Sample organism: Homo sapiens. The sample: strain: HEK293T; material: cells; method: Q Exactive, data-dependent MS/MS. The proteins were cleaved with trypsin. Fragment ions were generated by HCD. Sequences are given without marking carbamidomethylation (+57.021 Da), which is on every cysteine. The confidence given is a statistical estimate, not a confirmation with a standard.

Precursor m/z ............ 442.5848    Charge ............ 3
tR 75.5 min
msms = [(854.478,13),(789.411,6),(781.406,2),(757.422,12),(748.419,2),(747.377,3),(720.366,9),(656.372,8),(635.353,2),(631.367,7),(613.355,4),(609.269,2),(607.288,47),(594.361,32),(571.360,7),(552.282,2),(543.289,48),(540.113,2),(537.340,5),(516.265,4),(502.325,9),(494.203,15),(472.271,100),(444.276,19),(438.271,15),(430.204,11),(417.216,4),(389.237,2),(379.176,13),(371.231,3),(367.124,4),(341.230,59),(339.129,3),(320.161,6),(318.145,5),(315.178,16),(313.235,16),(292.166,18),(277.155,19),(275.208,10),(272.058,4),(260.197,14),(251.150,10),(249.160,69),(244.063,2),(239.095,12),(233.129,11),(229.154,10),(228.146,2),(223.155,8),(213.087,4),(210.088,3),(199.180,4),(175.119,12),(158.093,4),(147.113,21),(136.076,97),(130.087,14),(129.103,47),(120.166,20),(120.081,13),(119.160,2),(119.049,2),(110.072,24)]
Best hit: RAIMPYGVYKK
Reliability: 0.99
PTMs: none
Calculated monoisotopic mass: 1324.7326 Da
Mass error: +0.0 ppm
Species: Homo sapiens
Explained peaks: 472.271: b4; 136.076: imm. Y; 341.230: b3; 129.103: y1-H2O; 594.361: y5; 147.113: y1; 444.276: a4; 292.166: internal YK; 313.235: a3; 438.271: y3; 130.087: y1-NH3; 854.478: y7; 757.422: y6; 275.208: y2; 789.411: b7; 320.161: internal YGV; 318.145: internal PYG; 537.340: y4; 417.216: internal PYGV; 228.146: b2